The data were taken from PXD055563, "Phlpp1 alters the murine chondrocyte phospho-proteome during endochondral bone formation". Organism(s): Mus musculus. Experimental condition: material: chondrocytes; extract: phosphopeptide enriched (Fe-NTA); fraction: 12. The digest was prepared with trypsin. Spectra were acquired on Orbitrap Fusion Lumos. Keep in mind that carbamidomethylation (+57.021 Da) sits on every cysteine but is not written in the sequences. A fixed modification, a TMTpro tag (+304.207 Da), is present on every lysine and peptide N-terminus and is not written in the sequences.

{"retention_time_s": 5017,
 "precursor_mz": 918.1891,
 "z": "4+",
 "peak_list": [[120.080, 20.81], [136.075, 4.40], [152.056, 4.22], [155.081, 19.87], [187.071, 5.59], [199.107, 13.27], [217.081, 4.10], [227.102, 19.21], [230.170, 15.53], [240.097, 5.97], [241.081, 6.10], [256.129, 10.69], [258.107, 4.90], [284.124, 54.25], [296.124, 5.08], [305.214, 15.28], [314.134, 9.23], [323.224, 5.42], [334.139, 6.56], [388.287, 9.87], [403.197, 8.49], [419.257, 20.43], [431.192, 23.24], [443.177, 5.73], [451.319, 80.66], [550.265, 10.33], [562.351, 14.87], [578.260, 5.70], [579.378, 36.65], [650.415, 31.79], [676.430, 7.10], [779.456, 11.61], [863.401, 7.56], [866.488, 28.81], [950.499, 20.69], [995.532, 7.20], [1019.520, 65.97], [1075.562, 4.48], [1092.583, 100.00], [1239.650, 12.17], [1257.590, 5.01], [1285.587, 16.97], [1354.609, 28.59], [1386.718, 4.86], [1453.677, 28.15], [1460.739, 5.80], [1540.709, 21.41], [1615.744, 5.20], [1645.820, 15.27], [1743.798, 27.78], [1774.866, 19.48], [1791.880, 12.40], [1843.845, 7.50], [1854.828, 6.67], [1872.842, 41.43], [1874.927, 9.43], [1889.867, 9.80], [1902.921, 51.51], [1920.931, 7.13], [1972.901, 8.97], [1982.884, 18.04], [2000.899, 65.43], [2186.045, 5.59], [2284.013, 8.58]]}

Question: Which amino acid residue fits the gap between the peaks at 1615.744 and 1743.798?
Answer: The gap is 128.054, which matches glutamine (Q), residue mass 128.059.

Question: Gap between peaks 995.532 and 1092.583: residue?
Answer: For a gap of 97.051, the match is proline (P), with residue mass 97.053.

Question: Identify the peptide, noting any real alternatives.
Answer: NPYRDS(+79.97)PASVSGQEQPGEFFPESEAQK
Certainty: almost certain

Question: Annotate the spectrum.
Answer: imm F (120.080), imm Y (136.075), internal-PG (155.081), internal-GE (187.071), internal-PE-CO (199.107), internal-ES (217.081), internal-PE (227.102), internal-QE-H2O (240.097), internal-PAS (256.129), internal-QE (258.107), internal-PGE (284.124), internal-PES-H2O (296.124), intact tag (305.214), internal-PES (314.134), internal-GEF (334.139), b1 (419.257), internal-PGEF (431.192), internal-PESE (443.177), y1 (451.319), y2-NH3 (562.351), internal-PGEFF (578.260), y2 (579.378), y3 (650.415), y4 (779.456), b13-H2O^2 (863.401), y5 (866.488), b5 (950.499), y6 (995.532), b6-H3PO4 (1019.520), y7-NH3 (1075.562), y7 (1092.583), y8 (1239.650), a8 (1257.590), b8 (1285.587), b9-H2O (1354.609), y9 (1386.718), b10-H2O (1453.677), b11-H3PO4 (1460.739), b11-H2O (1540.709), b12 (1615.744), b13-H3PO4 (1645.820), b13 (1743.798), b14-H3PO4 (1774.866), b14-H2O (1854.828), b14 (1872.842), b15-H3PO4 (1902.921), a15 (1972.901), b15-H2O (1982.884), b15 (2000.899), b18-H3PO4 (2186.045), b18 (2284.013)

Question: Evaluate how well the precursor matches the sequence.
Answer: Error -0.2 ppm vs. calculated m/z 918.1893.

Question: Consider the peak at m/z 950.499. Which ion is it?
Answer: The signal at m/z 950.499 corresponds to b5, namely the first 5 residues (NPYRD), charge 1+.

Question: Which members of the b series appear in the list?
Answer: b1, b5, b8, b12, b13, b14, b15 and b18.

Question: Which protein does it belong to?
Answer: Protein transport protein Sec16B (Sec16b, Q91XT4), residues 177 to 203.